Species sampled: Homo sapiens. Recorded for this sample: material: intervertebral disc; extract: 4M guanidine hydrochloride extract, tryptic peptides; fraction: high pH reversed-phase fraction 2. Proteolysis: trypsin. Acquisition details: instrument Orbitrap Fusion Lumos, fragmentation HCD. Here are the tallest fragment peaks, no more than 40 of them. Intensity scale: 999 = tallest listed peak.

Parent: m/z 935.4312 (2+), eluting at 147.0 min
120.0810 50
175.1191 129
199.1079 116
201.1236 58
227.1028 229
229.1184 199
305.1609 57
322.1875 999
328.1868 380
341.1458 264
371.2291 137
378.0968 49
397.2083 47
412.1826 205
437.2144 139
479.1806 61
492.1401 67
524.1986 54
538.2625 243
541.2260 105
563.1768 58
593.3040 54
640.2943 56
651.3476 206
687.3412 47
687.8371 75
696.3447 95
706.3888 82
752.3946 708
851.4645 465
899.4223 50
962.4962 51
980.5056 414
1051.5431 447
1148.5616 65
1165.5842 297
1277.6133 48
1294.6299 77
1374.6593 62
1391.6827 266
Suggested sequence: IDVC(triox)PENAEVTLTDFR (90%)
Mods: trioxidation on C4
Molecular formula: C78H124N20O31S
Monoisotopic mass: 1868.8462 Da
Error: +0.9 ppm
Residues the ladder does not order: I1-D2
Annotated peaks: 175.1191 -> y(1), 322.1875 -> y(2), 437.2144 -> y(3), 538.2625 -> y(4), 651.3476 -> y(5), 752.3946 -> y(6), 851.4645 -> y(7), 980.5056 -> y(8), 1051.5431 -> y(9), 1165.5842 -> y(10), 1294.6299 -> y(11), 1391.6827 -> y(12), 696.3447 -> y(12)^2, 229.1184 -> b(2), 328.1868 -> b(3), 479.1806 -> b(4), 305.1609 -> y(2)-NH3, 962.4962 -> y(8)-H2O, 1148.5616 -> y(10)-NH3, 1277.6133 -> y(11)-NH3, 1374.6593 -> y(12)-NH3, 687.3412 -> y(12)-H2O^2, 687.8371 -> y(12)-NH3^2, 201.1236 -> a(2), 199.1079 -> int(PE-CO), 227.1028 -> int(PE), 341.1458 -> int(PEN), 378.0968 -> int(C(triox)PE), 412.1826 -> int(PENA), 492.1401 -> int(C(triox)PEN), 541.2260 -> int(PENAE), 640.2943 -> int(PENAEV), 120.0810 -> immonium F